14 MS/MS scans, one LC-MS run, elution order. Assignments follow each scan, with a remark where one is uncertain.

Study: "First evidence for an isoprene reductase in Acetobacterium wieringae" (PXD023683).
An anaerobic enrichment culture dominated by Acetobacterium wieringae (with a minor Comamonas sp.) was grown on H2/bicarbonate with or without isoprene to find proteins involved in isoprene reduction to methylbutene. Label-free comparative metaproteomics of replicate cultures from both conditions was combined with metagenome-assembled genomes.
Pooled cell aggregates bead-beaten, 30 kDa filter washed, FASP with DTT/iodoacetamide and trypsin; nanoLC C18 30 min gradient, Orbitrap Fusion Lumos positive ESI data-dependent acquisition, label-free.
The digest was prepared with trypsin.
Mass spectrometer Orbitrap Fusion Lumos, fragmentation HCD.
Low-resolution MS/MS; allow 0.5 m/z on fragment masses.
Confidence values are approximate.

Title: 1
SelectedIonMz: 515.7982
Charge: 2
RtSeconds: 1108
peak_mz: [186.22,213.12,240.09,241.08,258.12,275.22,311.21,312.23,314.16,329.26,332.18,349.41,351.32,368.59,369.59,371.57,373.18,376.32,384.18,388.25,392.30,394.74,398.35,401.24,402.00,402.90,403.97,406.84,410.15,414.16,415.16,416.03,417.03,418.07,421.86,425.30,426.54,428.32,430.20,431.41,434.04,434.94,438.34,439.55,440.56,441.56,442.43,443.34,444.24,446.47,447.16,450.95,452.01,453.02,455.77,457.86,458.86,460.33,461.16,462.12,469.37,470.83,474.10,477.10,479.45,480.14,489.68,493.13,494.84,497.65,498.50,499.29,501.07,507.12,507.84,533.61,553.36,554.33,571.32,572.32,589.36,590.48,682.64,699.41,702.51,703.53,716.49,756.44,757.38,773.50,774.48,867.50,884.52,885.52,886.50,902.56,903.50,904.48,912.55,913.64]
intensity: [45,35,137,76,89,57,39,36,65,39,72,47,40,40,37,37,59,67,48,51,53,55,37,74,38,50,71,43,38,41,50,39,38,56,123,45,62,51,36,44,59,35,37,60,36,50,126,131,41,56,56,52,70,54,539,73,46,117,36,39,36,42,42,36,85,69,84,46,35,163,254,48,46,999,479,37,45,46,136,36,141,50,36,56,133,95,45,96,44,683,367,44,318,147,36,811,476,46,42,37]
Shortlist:
  KEALEQGKK [near certain, 99%]
Cleavages seen: 8 of 8
Identified fragments: 275.22 = y(2) | 332.18 = y(3) | 460.33 = y(4) | 589.36 = y(5) | 702.51 = y(6) | 773.50 = y(7) | 902.56 = y(8) | 258.12 = b(2) | 329.26 = b(3) | 442.43 = b(4) | 571.32 = b(5) | 699.41 = b(6) | 756.44 = b(7) | 884.52 = b(8) | 240.09 = b(2)-H2O | 311.21 = b(3)-H2O | 425.30 = b(4)-NH3 | 553.36 = b(5)-H2O | 554.33 = b(5)-NH3 | 867.50 = b(8)-NH3 | 507.12 = p-H2O++ | 461.16 = y(4) 13C | 590.48 = y(5) 13C | 757.38 = b(7) 13C | 774.48 = y(7) 13C | 903.50 = y(8) 13C

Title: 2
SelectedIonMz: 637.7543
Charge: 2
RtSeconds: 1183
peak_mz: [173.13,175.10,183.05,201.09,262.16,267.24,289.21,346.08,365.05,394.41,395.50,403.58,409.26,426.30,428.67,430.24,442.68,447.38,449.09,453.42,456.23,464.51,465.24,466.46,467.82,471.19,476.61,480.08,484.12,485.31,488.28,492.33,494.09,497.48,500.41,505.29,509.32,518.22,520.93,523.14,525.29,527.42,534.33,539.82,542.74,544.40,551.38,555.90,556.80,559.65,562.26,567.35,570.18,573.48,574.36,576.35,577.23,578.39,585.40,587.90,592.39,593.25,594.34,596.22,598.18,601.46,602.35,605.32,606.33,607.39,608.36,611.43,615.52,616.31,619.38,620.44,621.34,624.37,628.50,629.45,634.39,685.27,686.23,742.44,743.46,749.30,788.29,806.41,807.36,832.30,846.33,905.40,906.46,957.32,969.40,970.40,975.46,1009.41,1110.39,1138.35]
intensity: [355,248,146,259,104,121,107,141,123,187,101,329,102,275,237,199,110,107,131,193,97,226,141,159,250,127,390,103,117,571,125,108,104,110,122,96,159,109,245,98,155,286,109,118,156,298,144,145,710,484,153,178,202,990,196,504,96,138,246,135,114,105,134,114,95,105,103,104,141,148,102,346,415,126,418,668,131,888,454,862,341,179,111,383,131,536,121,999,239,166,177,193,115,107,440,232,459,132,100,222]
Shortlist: no reliable match

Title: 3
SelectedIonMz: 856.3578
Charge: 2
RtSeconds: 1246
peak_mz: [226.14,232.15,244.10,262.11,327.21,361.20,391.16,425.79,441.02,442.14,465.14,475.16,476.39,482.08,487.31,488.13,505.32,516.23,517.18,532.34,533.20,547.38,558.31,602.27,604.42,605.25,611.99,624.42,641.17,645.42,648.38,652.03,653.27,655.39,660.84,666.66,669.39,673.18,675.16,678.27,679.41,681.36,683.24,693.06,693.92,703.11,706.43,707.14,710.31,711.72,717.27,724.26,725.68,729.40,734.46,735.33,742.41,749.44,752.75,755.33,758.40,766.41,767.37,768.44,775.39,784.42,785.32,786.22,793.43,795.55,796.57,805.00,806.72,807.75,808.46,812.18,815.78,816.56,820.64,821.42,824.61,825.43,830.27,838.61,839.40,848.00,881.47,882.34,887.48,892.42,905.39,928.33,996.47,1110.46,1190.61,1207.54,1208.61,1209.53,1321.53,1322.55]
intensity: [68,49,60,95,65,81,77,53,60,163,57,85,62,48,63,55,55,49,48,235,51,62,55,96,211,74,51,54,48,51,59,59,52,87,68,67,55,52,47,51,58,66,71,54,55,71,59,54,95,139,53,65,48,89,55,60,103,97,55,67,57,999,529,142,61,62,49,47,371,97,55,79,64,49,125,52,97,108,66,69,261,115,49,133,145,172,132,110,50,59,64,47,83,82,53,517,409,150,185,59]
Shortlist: no reliable match

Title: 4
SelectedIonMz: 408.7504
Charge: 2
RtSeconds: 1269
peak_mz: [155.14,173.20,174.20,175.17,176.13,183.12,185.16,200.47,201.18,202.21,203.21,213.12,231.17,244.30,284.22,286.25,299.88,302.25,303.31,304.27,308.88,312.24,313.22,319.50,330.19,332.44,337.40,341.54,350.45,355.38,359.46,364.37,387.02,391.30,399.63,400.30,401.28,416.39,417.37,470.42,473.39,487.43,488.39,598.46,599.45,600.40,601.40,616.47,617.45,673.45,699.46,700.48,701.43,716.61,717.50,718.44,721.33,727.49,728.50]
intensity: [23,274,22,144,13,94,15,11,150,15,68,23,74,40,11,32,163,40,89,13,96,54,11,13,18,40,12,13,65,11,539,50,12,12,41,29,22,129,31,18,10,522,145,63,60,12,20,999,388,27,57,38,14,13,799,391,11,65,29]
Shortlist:
  VTEAIKR [very likely, 95%]
Cleavages seen: 6 of 6
Identified fragments: 175.17 = y(1) | 303.31 = y(2) | 416.39 = y(3) | 487.43 = y(4) | 244.30 = y(4)++ | 616.47 = y(5) | 308.88 = y(5)++ | 717.50 = y(6) | 359.46 = y(6)++ | 201.18 = b(2) | 401.28 = b(4) | 286.25 = y(2)-NH3 | 598.46 = y(5)-H2O | 299.88 = y(5)-H2O++ | 699.46 = y(6)-H2O | 183.12 = b(2)-H2O | 312.24 = b(3)-H2O | 173.20 = a(2) | 302.25 = a(3) | 417.37 = y(3) 13C | 488.39 = y(4) 13C | 617.45 = y(5) 13C | 718.44 = y(6) 13C

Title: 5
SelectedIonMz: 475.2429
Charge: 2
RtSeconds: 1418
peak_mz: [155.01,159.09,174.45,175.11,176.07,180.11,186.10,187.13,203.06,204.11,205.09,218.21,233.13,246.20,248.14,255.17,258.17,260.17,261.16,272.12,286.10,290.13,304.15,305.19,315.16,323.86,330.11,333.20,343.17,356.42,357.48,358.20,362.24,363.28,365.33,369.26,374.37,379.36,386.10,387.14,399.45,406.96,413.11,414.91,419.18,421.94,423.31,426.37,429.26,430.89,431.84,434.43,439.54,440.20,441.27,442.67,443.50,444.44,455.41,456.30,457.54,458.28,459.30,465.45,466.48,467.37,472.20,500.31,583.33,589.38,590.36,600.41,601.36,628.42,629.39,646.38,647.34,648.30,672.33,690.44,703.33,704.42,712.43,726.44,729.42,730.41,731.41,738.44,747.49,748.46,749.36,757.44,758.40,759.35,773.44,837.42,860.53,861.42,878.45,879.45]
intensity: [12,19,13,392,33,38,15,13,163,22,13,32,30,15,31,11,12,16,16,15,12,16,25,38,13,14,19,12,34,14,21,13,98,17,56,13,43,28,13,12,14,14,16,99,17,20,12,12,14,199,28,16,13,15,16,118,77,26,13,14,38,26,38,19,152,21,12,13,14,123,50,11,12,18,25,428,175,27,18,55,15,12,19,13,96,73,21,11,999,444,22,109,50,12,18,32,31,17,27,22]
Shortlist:
  AMTGINGGTK [very likely, 90%]
Cleavages seen: 7 of 9
Identified fragments: 248.14 = y(2) | 305.19 = y(3) | 362.24 = y(4) | 589.38 = y(6) | 646.38 = y(7) | 747.49 = y(8) | 374.37 = y(8)++ | 878.45 = y(9) | 203.06 = b(2) | 304.15 = b(3) | 458.28 = y(5)-H2O | 459.30 = y(5)-NH3 | 629.39 = y(7)-NH3 | 729.42 = y(8)-H2O | 860.53 = y(9)-H2O | 430.89 = y(9)-H2O++ | 343.17 = b(4)-H2O | 175.11 = a(2) | 466.48 = p-H2O++ | 363.28 = y(4) 13C | 590.36 = y(6) 13C | 647.34 = y(7) 13C | 748.46 = y(8) 13C

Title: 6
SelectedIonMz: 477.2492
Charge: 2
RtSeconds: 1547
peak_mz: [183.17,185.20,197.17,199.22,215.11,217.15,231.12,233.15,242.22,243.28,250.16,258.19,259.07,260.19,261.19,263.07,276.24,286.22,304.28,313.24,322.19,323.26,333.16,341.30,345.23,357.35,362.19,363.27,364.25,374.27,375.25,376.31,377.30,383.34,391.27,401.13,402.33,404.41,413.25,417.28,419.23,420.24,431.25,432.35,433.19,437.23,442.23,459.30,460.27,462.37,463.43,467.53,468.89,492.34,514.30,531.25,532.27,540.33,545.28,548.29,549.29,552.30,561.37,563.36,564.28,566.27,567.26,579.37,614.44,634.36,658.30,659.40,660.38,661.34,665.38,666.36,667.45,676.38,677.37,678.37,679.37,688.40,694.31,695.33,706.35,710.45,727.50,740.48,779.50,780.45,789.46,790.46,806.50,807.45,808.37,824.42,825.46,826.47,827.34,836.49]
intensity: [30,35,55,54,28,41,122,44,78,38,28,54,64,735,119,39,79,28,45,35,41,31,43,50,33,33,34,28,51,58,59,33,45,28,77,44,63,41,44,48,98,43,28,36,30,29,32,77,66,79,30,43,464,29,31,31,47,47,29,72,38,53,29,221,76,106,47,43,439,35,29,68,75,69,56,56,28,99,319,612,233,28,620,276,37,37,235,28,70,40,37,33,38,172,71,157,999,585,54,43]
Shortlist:
  KFDTSDLK [near certain, 98%]
Cleavages seen: 7 of 7
Identified fragments: 260.19 = y(2) | 375.25 = y(3) | 462.37 = y(4) | 563.36 = y(5) | 678.37 = y(6) | 825.46 = y(7) | 276.24 = b(2) | 391.27 = b(3) | 492.34 = b(4) | 579.37 = b(5) | 694.31 = b(6) | 807.45 = b(7) | 242.22 = y(2)-H2O | 660.38 = y(6)-H2O | 258.19 = b(2)-H2O | 374.27 = b(3)-NH3 | 676.38 = b(6)-H2O | 677.37 = b(6)-NH3 | 789.46 = b(7)-H2O | 463.43 = y(4) 13C | 564.28 = y(5) 13C | 679.37 = y(6) 13C | 695.33 = b(6) 13C | 826.47 = y(7) 13C

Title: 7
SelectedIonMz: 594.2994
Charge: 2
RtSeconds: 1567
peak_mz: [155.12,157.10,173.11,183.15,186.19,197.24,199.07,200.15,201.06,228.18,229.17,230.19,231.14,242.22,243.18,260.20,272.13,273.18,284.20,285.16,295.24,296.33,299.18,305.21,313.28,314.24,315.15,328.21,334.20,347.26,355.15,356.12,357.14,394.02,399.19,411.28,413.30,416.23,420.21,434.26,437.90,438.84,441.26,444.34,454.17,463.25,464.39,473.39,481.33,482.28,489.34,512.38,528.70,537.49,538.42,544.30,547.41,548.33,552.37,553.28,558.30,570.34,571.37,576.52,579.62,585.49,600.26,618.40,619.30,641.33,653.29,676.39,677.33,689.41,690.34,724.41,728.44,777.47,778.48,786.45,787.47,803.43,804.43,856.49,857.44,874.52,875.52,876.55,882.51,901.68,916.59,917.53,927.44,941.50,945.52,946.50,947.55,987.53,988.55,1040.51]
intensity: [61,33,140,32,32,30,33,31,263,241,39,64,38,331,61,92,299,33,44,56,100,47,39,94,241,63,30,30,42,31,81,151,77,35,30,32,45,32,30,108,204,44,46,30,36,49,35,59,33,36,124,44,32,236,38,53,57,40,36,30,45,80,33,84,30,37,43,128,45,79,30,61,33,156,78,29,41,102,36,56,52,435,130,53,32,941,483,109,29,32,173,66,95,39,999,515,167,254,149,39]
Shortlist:
  AEALNAEGGDIK [near certain, 99%]
Cleavages seen: 7 of 11
Identified fragments: 260.20 = y(2) | 489.34 = y(5) | 618.40 = y(6) | 689.41 = y(7) | 803.43 = y(8) | 916.59 = y(9) | 987.53 = y(10) | 201.06 = b(2) | 272.13 = b(3) | 570.34 = b(6) | 242.22 = y(2)-H2O | 786.45 = y(8)-NH3 | 183.15 = b(2)-H2O | 481.33 = b(5)-H2O | 482.28 = b(5)-NH3 | 552.37 = b(6)-H2O | 173.11 = a(2) | 728.44 = a(8) | 571.37 = b(6) 13C | 619.30 = y(6) 13C | 690.34 = y(7) 13C | 804.43 = y(8) 13C | 917.53 = y(9) 13C | 988.55 = y(10) 13C

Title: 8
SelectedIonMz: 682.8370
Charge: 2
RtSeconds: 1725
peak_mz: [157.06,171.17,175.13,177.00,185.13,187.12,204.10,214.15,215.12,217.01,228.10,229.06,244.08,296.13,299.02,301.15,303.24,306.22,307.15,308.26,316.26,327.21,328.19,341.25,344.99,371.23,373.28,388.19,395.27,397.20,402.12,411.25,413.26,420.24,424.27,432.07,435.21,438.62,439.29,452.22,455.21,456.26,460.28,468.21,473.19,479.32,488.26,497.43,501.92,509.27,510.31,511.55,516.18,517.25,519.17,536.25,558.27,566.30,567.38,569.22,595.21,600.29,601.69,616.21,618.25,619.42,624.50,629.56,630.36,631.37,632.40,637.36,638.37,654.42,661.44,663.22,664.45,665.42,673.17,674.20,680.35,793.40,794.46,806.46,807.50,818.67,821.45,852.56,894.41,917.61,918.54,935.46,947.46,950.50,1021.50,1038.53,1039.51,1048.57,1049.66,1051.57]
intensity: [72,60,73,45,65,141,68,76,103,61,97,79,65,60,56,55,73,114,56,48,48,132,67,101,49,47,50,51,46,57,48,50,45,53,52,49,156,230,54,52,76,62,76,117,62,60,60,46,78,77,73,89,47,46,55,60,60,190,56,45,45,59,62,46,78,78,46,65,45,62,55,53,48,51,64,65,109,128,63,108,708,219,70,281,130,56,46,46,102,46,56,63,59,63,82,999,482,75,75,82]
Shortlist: no reliable match

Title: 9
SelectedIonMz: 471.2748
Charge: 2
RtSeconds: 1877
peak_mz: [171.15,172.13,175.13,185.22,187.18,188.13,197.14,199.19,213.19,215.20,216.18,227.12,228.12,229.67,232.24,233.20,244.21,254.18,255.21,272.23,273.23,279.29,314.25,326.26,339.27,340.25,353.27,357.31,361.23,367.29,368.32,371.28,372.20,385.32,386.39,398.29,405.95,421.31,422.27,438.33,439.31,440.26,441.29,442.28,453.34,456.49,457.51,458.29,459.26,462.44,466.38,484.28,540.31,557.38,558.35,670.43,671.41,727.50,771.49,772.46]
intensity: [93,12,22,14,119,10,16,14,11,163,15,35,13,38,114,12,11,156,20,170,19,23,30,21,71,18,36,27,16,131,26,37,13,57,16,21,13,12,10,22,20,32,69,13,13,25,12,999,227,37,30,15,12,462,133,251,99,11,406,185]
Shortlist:
  GITLVPEGR [near certain, 99%]
Cleavages seen: 6 of 8
Identified fragments: 175.13 = y(1) | 232.24 = y(2) | 458.29 = y(4) | 229.67 = y(4)++ | 557.38 = y(5) | 279.29 = y(5)++ | 670.43 = y(6) | 771.49 = y(7) | 171.15 = b(2) | 272.23 = b(3) | 385.32 = b(4) | 215.20 = y(2)-NH3 | 440.26 = y(4)-H2O | 441.29 = y(4)-NH3 | 254.18 = b(3)-H2O | 367.29 = b(4)-H2O | 466.38 = b(5)-H2O | 357.31 = a(4) | 462.44 = p-H2O++ | 386.39 = b(4) 13C | 442.28 = y(4)-NH3 13C | 459.26 = y(4) 13C | 558.35 = y(5) 13C | 671.41 = y(6) 13C | 772.46 = y(7) 13C

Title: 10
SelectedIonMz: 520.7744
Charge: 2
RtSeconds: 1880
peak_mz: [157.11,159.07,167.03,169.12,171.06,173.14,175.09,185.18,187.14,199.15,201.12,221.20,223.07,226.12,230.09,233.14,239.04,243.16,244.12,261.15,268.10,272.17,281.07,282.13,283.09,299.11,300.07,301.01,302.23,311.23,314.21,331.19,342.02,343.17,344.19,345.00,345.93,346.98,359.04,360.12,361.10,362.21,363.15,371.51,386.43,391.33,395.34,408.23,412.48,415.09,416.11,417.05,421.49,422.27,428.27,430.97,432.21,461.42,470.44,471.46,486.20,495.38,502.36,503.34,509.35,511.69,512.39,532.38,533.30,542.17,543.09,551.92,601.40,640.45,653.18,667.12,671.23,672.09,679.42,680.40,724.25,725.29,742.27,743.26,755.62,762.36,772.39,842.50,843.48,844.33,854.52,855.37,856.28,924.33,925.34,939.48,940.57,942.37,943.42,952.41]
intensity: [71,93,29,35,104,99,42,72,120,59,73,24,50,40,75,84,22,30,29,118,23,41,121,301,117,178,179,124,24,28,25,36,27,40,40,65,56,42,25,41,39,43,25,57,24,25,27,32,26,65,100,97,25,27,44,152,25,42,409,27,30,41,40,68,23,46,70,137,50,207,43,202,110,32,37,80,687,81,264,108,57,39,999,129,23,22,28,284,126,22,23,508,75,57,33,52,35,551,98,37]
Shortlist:
  TPYFTGLNK [very likely, 95%]
Cleavages seen: 5 of 8
Identified fragments: 261.15 = y(2) | 532.38 = y(5) | 679.42 = y(6) | 842.50 = y(7) | 939.48 = y(8) | 470.44 = y(8)++ | 199.15 = b(2) | 362.21 = b(3) | 509.35 = b(4) | 243.16 = y(2)-H2O | 171.06 = a(2) | 533.30 = y(5) 13C | 680.40 = y(6) 13C | 843.48 = y(7) 13C | 940.57 = y(8) 13C

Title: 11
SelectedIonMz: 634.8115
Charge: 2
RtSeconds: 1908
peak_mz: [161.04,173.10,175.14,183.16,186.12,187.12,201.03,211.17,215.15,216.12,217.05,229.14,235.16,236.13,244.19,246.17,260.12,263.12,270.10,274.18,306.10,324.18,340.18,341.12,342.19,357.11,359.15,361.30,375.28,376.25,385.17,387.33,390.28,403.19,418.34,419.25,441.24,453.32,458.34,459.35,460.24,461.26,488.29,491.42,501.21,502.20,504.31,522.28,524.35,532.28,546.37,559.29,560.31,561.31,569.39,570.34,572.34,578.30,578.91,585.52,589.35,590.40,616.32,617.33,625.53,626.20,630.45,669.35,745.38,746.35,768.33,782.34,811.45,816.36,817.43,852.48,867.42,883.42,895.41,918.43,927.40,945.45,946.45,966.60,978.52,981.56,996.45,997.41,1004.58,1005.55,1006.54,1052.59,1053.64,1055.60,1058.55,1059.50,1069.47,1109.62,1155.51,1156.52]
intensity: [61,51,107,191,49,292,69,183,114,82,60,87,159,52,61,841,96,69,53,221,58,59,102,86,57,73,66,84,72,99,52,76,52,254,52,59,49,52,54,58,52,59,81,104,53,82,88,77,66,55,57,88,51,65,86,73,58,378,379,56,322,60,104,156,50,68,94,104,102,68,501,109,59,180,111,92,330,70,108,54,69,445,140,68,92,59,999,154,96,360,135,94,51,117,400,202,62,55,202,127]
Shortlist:
  IPLEADEYYR [near certain, 98%]
Cleavages seen: 8 of 9
Identified fragments: 175.14 = y(1) | 501.21 = y(3) | 630.45 = y(4) | 745.38 = y(5) | 816.36 = y(6) | 945.45 = y(7) | 1058.55 = y(8) | 1155.51 = y(9) | 578.30 = y(9)++ | 211.17 = b(2) | 324.18 = b(3) | 453.32 = b(4) | 524.35 = b(5) | 768.33 = b(7) | 927.40 = y(7)-H2O | 183.16 = a(2) | 817.43 = y(6) 13C | 946.45 = y(7) 13C | 1059.50 = y(8) 13C | 1156.52 = y(9) 13C

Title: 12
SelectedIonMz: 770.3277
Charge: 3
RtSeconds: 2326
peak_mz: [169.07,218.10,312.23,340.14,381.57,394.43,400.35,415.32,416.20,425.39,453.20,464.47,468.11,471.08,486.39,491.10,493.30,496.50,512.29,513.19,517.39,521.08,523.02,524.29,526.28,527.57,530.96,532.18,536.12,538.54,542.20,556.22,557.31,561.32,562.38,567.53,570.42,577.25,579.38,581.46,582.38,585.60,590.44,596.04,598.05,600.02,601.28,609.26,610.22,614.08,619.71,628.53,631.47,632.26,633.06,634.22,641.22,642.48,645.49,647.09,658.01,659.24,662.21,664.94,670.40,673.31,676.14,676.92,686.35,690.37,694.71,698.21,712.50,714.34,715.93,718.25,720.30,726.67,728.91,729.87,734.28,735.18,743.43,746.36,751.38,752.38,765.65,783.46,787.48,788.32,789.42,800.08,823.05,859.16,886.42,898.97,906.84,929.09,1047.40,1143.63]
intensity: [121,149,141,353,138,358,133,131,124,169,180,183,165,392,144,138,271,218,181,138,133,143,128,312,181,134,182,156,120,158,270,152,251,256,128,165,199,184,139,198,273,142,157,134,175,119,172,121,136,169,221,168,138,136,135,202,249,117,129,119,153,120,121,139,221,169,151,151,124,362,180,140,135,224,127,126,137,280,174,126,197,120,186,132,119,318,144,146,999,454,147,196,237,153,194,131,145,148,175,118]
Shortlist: no reliable match

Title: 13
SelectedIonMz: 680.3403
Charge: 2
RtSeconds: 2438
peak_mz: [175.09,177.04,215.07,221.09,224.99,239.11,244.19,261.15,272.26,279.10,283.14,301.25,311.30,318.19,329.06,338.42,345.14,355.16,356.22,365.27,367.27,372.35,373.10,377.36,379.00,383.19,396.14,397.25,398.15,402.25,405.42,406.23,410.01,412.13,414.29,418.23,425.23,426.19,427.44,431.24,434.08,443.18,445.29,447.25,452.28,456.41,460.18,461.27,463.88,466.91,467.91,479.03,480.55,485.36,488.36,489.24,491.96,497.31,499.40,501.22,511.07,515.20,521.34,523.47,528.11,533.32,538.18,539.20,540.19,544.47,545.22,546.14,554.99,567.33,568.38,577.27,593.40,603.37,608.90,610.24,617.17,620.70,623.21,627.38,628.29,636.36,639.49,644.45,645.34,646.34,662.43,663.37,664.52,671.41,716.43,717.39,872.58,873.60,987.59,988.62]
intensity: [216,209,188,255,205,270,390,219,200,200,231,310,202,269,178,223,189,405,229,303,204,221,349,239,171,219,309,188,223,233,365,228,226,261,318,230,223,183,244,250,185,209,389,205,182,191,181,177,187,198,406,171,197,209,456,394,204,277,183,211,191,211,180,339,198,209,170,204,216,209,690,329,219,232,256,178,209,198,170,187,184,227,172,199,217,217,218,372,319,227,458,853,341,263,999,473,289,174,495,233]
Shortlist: no peptide assigned

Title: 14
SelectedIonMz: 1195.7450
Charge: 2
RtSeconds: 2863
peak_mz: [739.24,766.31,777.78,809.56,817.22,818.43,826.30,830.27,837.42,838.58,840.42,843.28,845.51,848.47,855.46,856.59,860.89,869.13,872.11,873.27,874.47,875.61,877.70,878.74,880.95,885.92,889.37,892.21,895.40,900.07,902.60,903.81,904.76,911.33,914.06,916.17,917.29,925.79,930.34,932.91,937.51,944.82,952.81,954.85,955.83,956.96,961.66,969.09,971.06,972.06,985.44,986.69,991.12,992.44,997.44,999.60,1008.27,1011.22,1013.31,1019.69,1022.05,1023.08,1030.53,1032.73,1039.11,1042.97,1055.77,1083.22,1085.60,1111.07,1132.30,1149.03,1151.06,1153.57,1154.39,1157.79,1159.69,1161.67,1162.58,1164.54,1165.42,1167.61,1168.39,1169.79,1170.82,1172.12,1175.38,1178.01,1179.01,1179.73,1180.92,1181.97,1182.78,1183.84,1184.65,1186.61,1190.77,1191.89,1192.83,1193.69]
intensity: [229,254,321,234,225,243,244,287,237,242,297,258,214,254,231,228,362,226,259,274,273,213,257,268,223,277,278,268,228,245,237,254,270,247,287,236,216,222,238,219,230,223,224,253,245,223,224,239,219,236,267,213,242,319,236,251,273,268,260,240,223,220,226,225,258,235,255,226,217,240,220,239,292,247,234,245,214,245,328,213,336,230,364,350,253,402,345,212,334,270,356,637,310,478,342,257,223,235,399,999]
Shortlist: unknown